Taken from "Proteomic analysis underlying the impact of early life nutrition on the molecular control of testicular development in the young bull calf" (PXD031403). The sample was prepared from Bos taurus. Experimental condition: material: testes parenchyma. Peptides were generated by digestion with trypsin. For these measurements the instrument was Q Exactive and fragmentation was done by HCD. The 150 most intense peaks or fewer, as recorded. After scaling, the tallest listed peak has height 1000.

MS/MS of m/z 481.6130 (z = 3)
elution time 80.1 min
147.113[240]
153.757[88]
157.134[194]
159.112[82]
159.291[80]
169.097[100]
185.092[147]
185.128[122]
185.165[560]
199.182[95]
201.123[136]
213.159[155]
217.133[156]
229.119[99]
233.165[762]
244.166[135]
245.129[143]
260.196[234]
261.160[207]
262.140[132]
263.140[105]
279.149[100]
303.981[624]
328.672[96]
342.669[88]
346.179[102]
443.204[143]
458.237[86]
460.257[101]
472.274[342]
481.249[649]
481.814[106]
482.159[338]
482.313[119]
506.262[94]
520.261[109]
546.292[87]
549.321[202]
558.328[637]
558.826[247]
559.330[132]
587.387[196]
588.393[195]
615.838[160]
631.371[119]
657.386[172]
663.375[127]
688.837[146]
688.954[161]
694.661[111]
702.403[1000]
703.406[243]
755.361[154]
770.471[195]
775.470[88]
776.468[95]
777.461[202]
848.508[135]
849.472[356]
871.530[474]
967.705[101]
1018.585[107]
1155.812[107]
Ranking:
#1 VLDPFTIK(+57.02)PLDK	0.90
Modified residues: carbamidomethylation on K8 | Elemental formula: C68H111N15O19 | Monoisotopic mass: 1441.8181 Da | Mass error: -0.6 ppm | Explained intensity: 30% | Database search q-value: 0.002 | From protein: Transketolase (TKT, Q6B855)
Peak annotations: y1 147.113, a2 185.165, b2 213.159, y2 262.140, y4 472.274, y9-H2O++ 549.321, y9++ 558.328, y9++ isotope 558.826, y9++ 2nd isotope 559.330, y10++ 615.838, y5 657.386, y11-H2O++ 663.375, y6 770.471, y7 871.530, y8 1018.585